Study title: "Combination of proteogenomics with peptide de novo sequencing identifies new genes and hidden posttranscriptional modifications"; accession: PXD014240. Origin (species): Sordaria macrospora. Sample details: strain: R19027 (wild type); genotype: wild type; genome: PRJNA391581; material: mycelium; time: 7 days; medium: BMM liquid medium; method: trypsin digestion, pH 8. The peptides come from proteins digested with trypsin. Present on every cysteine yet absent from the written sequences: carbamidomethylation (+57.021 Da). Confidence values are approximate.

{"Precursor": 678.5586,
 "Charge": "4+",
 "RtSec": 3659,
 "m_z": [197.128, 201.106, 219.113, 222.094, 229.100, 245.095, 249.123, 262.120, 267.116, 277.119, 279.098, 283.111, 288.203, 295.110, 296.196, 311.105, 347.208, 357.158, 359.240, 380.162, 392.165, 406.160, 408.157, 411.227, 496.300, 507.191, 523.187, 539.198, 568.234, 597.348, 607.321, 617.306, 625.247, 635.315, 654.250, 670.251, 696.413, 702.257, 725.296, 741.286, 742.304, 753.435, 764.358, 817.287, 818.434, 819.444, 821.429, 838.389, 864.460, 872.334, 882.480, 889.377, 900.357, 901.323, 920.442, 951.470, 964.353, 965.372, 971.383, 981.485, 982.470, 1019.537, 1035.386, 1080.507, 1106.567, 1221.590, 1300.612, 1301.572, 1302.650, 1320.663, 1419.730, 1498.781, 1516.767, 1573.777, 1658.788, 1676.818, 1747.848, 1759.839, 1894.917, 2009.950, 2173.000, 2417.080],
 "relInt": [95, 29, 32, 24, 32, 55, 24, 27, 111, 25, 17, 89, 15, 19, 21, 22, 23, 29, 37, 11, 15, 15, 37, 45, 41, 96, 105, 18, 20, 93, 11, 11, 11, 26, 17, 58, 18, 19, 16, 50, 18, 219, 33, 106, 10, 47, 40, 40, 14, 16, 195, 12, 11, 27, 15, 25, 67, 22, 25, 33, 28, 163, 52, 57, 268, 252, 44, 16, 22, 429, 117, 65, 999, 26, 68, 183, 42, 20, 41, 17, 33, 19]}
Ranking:
#1 MYPM[Oxidation]YDFACPVVDSHEGVTHALR [about even, 55%]
#2 M[Oxidation]YPMYDFACPVVDSHEGVTHALR [about even, 45%]
The fragments leave the site open.
From protein: glutamate--tRNA ligase (SMACR_05130, A0A8S8ZMM9)
Location: 299-321
Precursor neutral mass: 2710.205 Da
Peak annotations, taking the likeliest candidate: 1516.767 y14+ | 1320.663 y12+ | 1106.567 y10+ | 1221.590 y11+ | 753.435 y7+ | 882.480 y8+ | 1676.818 y15+ | 1019.537 y9+ | 1419.730 y13+ | 267.116 a2+ | 817.287 b6+ | 523.187 int. PM[Oxidation]YD | 197.128 int. PV | 597.348 y5+ | 283.111 int. M[Oxidation]Y-CO | 1658.788 y15-H2O+ | 964.353 b7+ | 1498.781 y14-H2O+ | 670.251 int. PM[Oxidation]YDF | 245.095 int. PM[Oxidation] | 1035.386 b8+ | 741.286 int. PM[Oxidation]YDFA | 1747.848 y16+ | 1894.917 y17+ | 496.300 y4+ | 408.157 int. YPM[Oxidation] | 359.240 y3+ | 2173.000 y19+ | 219.113 int. FA | 357.158 int. CPV | 635.315 int. PVVDSH | 1302.650 y12-H2O+ | 311.105 int. M[Oxidation]Y | 296.196 int. PVV | 2417.080 y21+ | 702.257 b5+ | 295.110 b2+ | 696.413 y6+ | 539.198 b4+ | 2009.950 y18+ | 279.098 int. YD | 288.203 y2+ | 392.165 b3+ | 864.460 y8-H2O+ | 900.357 b7-CH4SO+
Likely interfering peptide: FEELCQDLFR (2+, m/z 678.82): 277.119 b2+ | 406.160 b3+ | 838.389 y6+ | 951.470 y7+ | 1080.507 y8+